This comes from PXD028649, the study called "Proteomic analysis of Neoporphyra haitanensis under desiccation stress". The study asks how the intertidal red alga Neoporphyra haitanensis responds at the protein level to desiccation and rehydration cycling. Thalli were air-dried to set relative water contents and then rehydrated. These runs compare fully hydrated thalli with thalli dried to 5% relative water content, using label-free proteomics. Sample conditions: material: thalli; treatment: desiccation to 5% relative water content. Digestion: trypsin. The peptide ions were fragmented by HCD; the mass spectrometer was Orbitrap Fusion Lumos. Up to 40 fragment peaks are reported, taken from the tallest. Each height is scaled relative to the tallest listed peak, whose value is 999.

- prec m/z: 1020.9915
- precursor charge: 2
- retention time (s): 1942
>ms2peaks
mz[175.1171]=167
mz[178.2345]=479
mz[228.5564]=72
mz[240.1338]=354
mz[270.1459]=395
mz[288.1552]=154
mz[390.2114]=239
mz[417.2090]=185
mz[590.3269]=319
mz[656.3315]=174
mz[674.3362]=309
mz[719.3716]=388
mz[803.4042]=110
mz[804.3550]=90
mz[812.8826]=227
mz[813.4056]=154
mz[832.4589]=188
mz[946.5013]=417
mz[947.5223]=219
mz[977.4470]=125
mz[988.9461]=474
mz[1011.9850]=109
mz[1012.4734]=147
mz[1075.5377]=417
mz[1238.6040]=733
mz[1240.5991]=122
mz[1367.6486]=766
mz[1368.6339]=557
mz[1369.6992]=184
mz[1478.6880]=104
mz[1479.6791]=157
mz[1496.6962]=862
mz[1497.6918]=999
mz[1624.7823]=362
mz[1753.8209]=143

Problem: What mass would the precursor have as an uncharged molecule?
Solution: Multiplying (m/z − 1.00728) by 2 gives a neutral mass of 2039.968 Da.

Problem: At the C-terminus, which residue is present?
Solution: Arginine, symbol R.

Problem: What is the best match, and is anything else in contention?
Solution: SSLEKEEYENIESISQR
Chance of being right: 0.99

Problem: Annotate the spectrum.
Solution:
| m/z | ion |
|---|---|
| 175.1171 | y1 |
| 390.2114 | y3 |
| 590.3269 | y5 |
| 719.3716 | y6 |
| 832.4589 | y7 |
| 946.5013 | y8 |
| 1075.5377 | y9 |
| 1238.6040 | y10 |
| 1367.6486 | y11 |
| 1496.6962 | y12 |
| 1624.7823 | y13 |
| 812.8826 | y13 2+ |
| 1753.8209 | y14 |
| 288.1552 | b3 |
| 674.3362 | b6 |
| 1478.6880 | y12-H2O |
| 1479.6791 | y12-NH3 |
| 270.1459 | b3-H2O |
| 656.3315 | b6-H2O |
| 1011.9850 | p-H2O 2+ |
| 1012.4734 | p-NH3 2+ |
| 1497.6918 | y12 M+1 |

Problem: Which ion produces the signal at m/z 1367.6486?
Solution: The peak at m/z 1367.6486 is y11: the last 11 residues (EYENIESISQR), charge 1+.